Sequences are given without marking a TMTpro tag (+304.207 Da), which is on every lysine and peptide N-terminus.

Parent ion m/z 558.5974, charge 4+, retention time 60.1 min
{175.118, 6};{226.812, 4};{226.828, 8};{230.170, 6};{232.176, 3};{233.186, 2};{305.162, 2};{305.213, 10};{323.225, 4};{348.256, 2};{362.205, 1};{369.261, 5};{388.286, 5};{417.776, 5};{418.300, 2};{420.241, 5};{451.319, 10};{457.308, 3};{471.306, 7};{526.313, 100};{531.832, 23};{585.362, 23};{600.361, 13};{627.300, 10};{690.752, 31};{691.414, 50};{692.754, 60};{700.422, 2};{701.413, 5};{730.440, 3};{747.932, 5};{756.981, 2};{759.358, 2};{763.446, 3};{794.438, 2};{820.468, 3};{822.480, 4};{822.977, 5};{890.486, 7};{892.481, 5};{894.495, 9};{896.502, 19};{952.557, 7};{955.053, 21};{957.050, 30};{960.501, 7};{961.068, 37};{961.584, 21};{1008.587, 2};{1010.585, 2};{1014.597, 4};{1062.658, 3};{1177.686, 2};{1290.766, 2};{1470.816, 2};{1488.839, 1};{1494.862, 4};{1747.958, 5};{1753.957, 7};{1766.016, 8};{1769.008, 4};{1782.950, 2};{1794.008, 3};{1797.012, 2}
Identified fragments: 531.832 [y(6)^2], 585.362 [b(5)^2], 451.319 [y(1)], 305.213 [tag ion], 471.306 [b(3)^2], 747.932 [y(10)^2], 417.776 [y(4)^2], 369.261 [b(1)^2], 1494.862 [y(10)], 763.446 [b(8)^2], 1062.658 [y(6)], 1177.686 [y(7)], 1290.766 [y(8)]
Best candidate: KGFIDVEQVRK 90%
Precursor mass error: -0.6 ppm; Bonds covered: 7 of 10; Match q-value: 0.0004; Residues whose order the peaks leave open: G2-F3, V6-E7, V9-R10

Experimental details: Enzymatic digestion was performed using trypsin. Instrument | Orbitrap Fusion Lumos.